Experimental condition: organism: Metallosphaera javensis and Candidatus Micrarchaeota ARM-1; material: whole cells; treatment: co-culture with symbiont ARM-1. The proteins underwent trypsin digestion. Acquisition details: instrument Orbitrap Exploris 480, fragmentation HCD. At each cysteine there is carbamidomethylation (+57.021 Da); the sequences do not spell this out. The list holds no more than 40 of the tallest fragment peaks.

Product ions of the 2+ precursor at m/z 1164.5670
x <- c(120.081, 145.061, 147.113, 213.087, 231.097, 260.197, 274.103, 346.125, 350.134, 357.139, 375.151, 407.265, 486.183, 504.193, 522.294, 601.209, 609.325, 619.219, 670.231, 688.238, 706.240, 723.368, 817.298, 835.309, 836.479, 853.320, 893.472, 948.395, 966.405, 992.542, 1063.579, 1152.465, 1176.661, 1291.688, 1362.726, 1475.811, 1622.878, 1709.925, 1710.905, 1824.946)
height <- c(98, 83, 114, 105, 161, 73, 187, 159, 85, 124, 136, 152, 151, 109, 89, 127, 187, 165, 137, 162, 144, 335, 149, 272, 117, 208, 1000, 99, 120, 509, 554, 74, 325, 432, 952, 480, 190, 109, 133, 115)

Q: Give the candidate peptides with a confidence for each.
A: SGETEDSFIADLAVGLNSDFIK
Posterior probability: 99%

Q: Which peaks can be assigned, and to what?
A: 120.081 = immonium F, 145.061 = b2, 147.113 = y1, 213.087 = internal ET-H2O, 231.097 = internal ET, 260.197 = y2, 274.103 = b3, 346.125 = internal TED, 350.134 = internal DSF, 357.139 = b4-H2O, 375.151 = b4, 407.265 = y3, 486.183 = b5-H2O, 504.193 = b5, 522.294 = y4, 601.209 = b6-H2O, 609.325 = y5, 619.219 = b6, 688.238 = b7-H2O, 723.368 = y6, 835.309 = b8-H2O, 853.320 = b8, 893.472 = y8, 948.395 = b9-H2O, 966.405 = b9, 992.542 = y9, 1063.579 = y10, 1152.465 = b11, 1176.661 = y11, 1291.688 = y12, 1362.726 = y13, 1475.811 = y14, 1622.878 = y15, 1709.925 = y16, 1824.946 = y17

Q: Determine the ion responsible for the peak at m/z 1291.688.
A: The ion y12 accounts for m/z 1291.688: the last 12 residues (DLAVGLNSDFIK), charge 1+.